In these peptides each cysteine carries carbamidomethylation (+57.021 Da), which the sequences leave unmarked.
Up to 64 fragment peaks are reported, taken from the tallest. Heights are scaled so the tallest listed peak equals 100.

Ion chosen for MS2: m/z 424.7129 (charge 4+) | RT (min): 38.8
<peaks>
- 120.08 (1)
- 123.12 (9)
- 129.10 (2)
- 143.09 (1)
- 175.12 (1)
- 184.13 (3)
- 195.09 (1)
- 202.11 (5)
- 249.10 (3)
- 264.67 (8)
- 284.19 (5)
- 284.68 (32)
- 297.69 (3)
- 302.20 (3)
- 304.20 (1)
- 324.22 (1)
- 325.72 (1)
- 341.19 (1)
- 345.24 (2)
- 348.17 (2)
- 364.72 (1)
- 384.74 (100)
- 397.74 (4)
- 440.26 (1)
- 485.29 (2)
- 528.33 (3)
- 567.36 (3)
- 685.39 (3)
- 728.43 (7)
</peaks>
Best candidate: (-17.03)-QHVPVHVSEEMVGHK [highly likely]
Modifications: cyclisation to pyroglutamate on the N-terminus
Theoretical neutral mass: 1694.8199 Da
Matched intensity: 5%
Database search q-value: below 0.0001
Residues the ladder does not order: Q1-H2, P4-M11, G13-K15
Annotation: b2 249.10, y1-18 129.10, b3 348.17, y4 440.26, y3 341.19

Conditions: Enzyme used for proteolysis: trypsin. Instrument: Q Exactive HF-X (fragmentation by HCD).